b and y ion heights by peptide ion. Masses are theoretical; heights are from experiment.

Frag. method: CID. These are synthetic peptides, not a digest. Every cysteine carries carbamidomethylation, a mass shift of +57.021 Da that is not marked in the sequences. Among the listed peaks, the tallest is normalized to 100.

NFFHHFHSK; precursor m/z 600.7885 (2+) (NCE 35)
234.145:55 [y2+]
262.119:15 [b2+]
273.627:3 [b4++]
342.156:3 [b5++]
371.204:27 [y3+]
396.699:15 [y6++]
409.187:40 [b3+]
415.690:5 [b6++]
470.233:81 [y7++]
484.220:22 [b7++]
518.272:74 [y4+]
527.736:45 [b8++]
543.767:29 [y8++]
546.246:62 [b4+]
655.331:95 [y5+]
683.305:41 [b5+]
792.390:100 [y6+]
830.373:42 [b6+]
939.458:70 [y7+]
967.432:59 [b7+]
1054.464:14 [b8+]

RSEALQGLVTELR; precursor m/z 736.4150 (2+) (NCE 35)
244.140:2 [b2+]
288.203:64 [y2+]
343.185:1 [b6++]
371.696:2 [b7++]
373.183:11 [b3+]
417.246:2 [y3+]
428.238:3 [b8++]
444.220:4 [b4+]
477.772:2 [b9++]
518.293:4 [y4+]
528.296:2 [b10++]
557.304:7 [b5+]
617.362:5 [y5+]
658.364:1 [y12++]
685.363:14 [b6+]
730.446:2 [y6+]
742.384:9 [b7+]
787.467:14 [y7+]
855.468:20 [b8+]
915.526:10 [y8+]
954.537:22 [b9+]
1028.610:9 [y9+]
1055.584:10 [b10+]
1099.647:26 [y10+]
1184.627:100 [b11+]
1228.690:8 [y11+]
1297.711:20 [b12+]
1315.722:17 [y12+]

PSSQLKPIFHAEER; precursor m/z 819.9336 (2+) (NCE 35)
304.162:4 [y2+]
400.183:7 [b4+]
433.204:1 [y3+]
504.241:2 [y4+]
513.267:13 [b5+]
641.300:17 [y5+]
727.891:7 [y12++]
732.878:2 [b13++]
738.414:1 [b7+]
771.407:5 [y13++]
788.369:8 [y6+]
851.499:2 [b8+]
901.453:2 [y7+]
998.567:100 [b9+]
1126.600:20 [y9+]
1135.626:2 [b10+]
1239.684:5 [y10+]
1335.706:5 [b12+]
1464.748:2 [b13+]

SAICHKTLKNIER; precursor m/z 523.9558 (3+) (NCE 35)
159.076:3 [b2+]
175.119:5 [y1+]
266.148:2 [y4++]
272.160:3 [b3+]
304.162:2 [y2+]
330.195:3 [y5++]
386.737:3 [y6++]
399.700:3 [b7++]
417.246:5 [y3+]
432.191:3 [b4+]
437.261:13 [y7++]
456.242:7 [b8++]
501.309:13 [y8++]
531.289:22 [y4+]
569.838:42 [y9++]
577.311:2 [b10++]
633.853:3 [b11++]
649.854:100 [y10++]
659.383:10 [y5+]
697.345:15 [b6+]
698.374:48 [b12++]
706.396:80 [y11++]
741.914:3 [y12++]
772.468:7 [y6+]
873.515:7 [y7+]
911.477:5 [b8+]
1001.610:3 [y8+]

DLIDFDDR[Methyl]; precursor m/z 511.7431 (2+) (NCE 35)
229.118:43 [b2+]
304.162:3 [y2+]
342.202:32 [b3+]
397.688:20 [y6++]
419.188:12 [y3+]
454.230:1 [y7++]
457.229:12 [b4+]
566.257:19 [y4+]
604.298:6 [b5+]
681.284:100 [y5+]
719.325:3 [b6+]
794.368:69 [y6+]

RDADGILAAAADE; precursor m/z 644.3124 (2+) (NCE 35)
263.087:36 [y2+]
272.135:2 [b2+]
334.124:25 [y3+]
343.172:1 [b3+]
371.198:3 [b7++]
405.162:39 [y4+]
406.717:16 [b8++]
442.235:39 [b9++]
458.199:10 [b4+]
476.199:43 [y5+]
477.754:84 [b10++]
513.272:44 [b11++]
515.221:4 [b5+]
547.236:36 [y6+]
570.786:59 [b12++]
628.305:48 [b6+]
660.320:29 [y7+]
741.389:56 [b7+]
773.404:2 [y8+]
812.426:83 [b8+]
830.425:3 [y9+]
883.463:100 [b9+]
945.452:2 [y10+]
954.500:68 [b10+]
1025.537:55 [b11+]
1140.564:9 [b12+]

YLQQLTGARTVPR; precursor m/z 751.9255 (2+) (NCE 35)
272.172:41 [y2+]
277.155:15 [b2+]
350.217:5 [y6++]
371.240:23 [y3+]
378.727:5 [y7++]
405.213:18 [b3+]
429.251:18 [y8++]
472.288:59 [y4+]
485.793:10 [y9++]
516.285:15 [b9++]
533.272:26 [b4+]
549.823:26 [y10++]
566.809:15 [b10++]
613.852:56 [y11++]
616.343:21 [b11++]
628.389:21 [y5+]
646.356:28 [b5+]
664.870:13 [b12++]
670.394:26 [y12++]
699.426:10 [y6+]
804.425:8 [b7+]
857.495:59 [y8+]
875.462:10 [b8+]
970.579:28 [y9+]
1031.563:26 [b9+]
1098.638:13 [y10+]
1132.611:21 [b10+]
1226.696:5 [y11+]
1231.679:100 [b11+]
1328.732:64 [b12+]

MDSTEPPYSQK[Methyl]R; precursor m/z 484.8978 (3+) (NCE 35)
247.075:17 [b2+]
334.107:2 [b3+]
396.722:8 [y6++]
435.154:1 [b4+]
445.288:56 [y3+]
509.769:14 [y8++]
560.293:14 [y9++]
564.197:4 [b5+]
603.809:100 [y10++]
661.250:53 [b6+]

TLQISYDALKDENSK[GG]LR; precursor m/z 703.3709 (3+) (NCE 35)
215.139:4 [b2+]
288.203:1 [y2+]
343.198:8 [b3+]
456.282:5 [b4+]
530.341:2 [y3+]
543.314:3 [b5+]
552.294:8 [y8++]
608.836:2 [y9++]
617.373:3 [y4+]
644.354:9 [y10++]
689.348:2 [b12++]
731.416:4 [y5+]
746.370:1 [b13++]
783.400:10 [y12++]
789.886:1 [b14++]
826.916:41 [y13++]
860.458:2 [y6+]
883.458:100 [y14++]
910.955:1 [b15++]
967.497:1 [b16++]
975.485:3 [y7+]
1005.525:2 [b9+]

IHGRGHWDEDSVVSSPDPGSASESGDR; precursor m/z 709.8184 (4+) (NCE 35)
325.641:1 [y6++]
347.167:6 [y3+]
404.675:1 [y8++]
434.199:17 [y4+]
464.273:4 [b4+]
481.712:54 [y10++]
496.904:3 [b13+++]
521.294:2 [b5+]
525.915:2 [b14+++]
544.755:2 [b9++]
554.925:2 [b15+++]
563.242:11 [y5+]
587.752:26 [y12++]
602.268:2 [b10++]
625.619:8 [b17+++]
631.268:3 [y13++]
645.784:1 [b11++]
650.274:33 [y6+]
658.353:9 [b6+]
674.784:5 [y14++]
676.977:19 [b19+++]
695.318:16 [b12++]
721.311:11 [y7+]
724.318:31 [y15++]
729.667:14 [b21+++]
744.853:20 [b13++]
758.677:21 [b22+++]
788.369:11 [b14++]
801.691:28 [b23+++]
808.343:7 [y8+]
830.702:25 [b24+++]
831.885:41 [b15++]
844.432:2 [b7+]
849.709:2 [b25+++]
862.708:1 [y25+++]
865.365:6 [y9+]
888.052:3 [b26+++]
937.924:100 [b17++]
939.403:46 [y19++]
962.417:10 [y10+]
1014.962:3 [b19++]
1058.478:4 [b20++]
1093.996:3 [b21++]
1174.497:5 [y12+]

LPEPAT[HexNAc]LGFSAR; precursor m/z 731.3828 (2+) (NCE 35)
211.144:4 [b2+]
246.156:1 [y2+]
333.188:7 [y3+]
340.187:50 [b3+]
477.748:1 [y7++]
480.257:8 [y4+]
508.277:5 [b5+]
537.278:36 [y5+]
561.793:11 [y9++]
626.314:6 [y10++]
650.362:17 [y6+]
674.841:34 [y11++]
812.404:2 [b6+]
925.488:2 [b7+]
954.489:6 [y7+]
1025.526:4 [y8+]
1122.579:100 [y9+]
1251.622:19 [y10+]

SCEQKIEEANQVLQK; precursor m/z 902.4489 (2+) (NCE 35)
377.113:12 [b3+]
388.255:22 [y3+]
465.256:3 [y8++]
487.324:16 [y4+]
502.721:6 [b8++]
505.171:22 [b4+]
538.240:6 [b9++]
586.320:6 [y10++]
595.261:6 [b10++]
615.382:28 [y5+]
633.266:16 [b5+]
650.367:19 [y11++]
659.291:22 [b11++]
708.825:12 [b12++]
714.396:19 [y12++]
729.425:31 [y6+]
746.350:50 [b6+]
765.367:6 [b13++]
778.918:16 [y13++]
800.462:47 [y7+]
829.396:16 [b14++]
858.933:28 [y14++]
875.393:47 [b7+]
929.505:41 [y8+]
1004.435:25 [b8+]
1058.548:100 [y9+]
1075.472:38 [b9+]
1171.632:78 [y10+]
1189.515:12 [b10+]
1299.727:22 [y11+]
1317.574:9 [b11+]
1416.642:22 [b12+]
1427.785:6 [y12+]
1529.726:28 [b13+]
1657.785:6 [b14+]